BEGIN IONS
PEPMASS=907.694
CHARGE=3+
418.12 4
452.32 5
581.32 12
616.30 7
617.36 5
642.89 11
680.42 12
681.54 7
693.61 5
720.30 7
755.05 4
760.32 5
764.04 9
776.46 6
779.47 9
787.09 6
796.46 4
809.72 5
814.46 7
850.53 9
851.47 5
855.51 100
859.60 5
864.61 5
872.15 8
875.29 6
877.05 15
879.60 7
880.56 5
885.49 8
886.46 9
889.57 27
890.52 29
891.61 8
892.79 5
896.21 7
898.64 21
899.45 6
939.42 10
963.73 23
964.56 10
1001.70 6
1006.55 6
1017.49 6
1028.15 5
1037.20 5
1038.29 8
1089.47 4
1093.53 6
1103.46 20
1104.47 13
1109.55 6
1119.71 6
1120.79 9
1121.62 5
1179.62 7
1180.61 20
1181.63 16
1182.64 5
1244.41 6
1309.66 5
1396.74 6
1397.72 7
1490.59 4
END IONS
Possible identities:
#1 DMLC[Carbamidomethyl]EFC[Carbamidomethyl]DSSSASKPSAGAGGGGEESQ: fairly confident, 90%
PTMs: carbamidomethylation on C4 and carbamidomethylation on C7
Molecular formula: C106H165N31O47S3
Calculated monoisotopic mass: 2720.0636 Da
Matched intensity: 16%
Backbone bonds with an ion: 7 of 26
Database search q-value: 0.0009
From protein: Transcriptional activator protein Pur-alpha (CGI_10018991, K1RWS2)
Organism: Magallana gigas
Observed mass: 2720.060 Da
Peak annotations: y14^2+ = 616.30, y8 = 720.30, b6 = 796.46, b14^2+ = 809.72, y21^2+ = 963.73, b19^2+ = 1001.70, y12 = 1006.55, y22^2+ = 1037.20, y13 = 1103.46, y13 iso1 = 1104.47, b25^2+ = 1244.41, b13 = 1490.59

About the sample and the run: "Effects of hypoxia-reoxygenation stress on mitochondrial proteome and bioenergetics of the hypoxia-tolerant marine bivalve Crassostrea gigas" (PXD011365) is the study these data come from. The sample was prepared from Magallana gigas. Recorded for this sample: material: gill mitochondria; extract: phosphoprotein-enriched mitochondrial proteins. The protease used was trypsin. Fragment masses are of low resolution, good to about 0.5 m/z.